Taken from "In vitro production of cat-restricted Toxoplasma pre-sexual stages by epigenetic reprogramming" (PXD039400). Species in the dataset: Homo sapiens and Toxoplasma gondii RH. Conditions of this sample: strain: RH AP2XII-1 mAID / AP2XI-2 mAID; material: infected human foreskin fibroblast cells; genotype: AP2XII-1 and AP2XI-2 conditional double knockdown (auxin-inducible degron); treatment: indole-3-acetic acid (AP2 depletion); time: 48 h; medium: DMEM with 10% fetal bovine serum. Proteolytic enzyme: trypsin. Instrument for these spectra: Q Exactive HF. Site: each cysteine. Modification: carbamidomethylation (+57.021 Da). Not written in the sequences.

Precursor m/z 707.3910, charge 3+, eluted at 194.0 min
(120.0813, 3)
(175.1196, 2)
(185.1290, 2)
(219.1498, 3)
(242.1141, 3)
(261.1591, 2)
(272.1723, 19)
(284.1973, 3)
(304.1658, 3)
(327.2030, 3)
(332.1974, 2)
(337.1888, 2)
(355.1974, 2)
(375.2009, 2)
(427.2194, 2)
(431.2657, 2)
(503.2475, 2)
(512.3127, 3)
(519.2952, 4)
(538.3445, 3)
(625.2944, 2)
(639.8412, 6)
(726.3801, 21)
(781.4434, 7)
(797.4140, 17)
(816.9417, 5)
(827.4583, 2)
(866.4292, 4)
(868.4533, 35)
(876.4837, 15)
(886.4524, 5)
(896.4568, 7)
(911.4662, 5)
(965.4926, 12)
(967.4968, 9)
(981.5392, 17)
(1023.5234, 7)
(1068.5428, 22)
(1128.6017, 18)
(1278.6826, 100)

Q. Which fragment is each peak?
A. [(175.12, "y1 +R"), (538.34, "y4 +HLL"), (781.44, "y6 +NE"), (896.46, "y7 +D"), (967.50, "y8 +A"), (1068.54, "y9 +T"), (1278.68, "y11 +PI"), (639.84, "y11++"), (816.94, "y15++"), (304.17, "b3 +FVG"), (375.20, "b4 +A"), (261.16, "y4-NH3++"), (219.15, "a2"), (185.13, "AL internal"), (242.11, "PGS internal"), (355.20, "LPGS internal"), (120.08, "immonium F")]

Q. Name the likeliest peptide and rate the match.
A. FVGALPGSLPITADNEHLLR - 0.99

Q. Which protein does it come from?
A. DUF3228 domain-containing protein (TGVEG_203450, V4ZLH4, Toxoplasma gondii), residues 320 to 339; it is shared, with other genes numbering 1.

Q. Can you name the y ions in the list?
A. y1, y4, y6, y7, y8, y9, y11 and y15.

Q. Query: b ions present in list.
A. b3 and b4.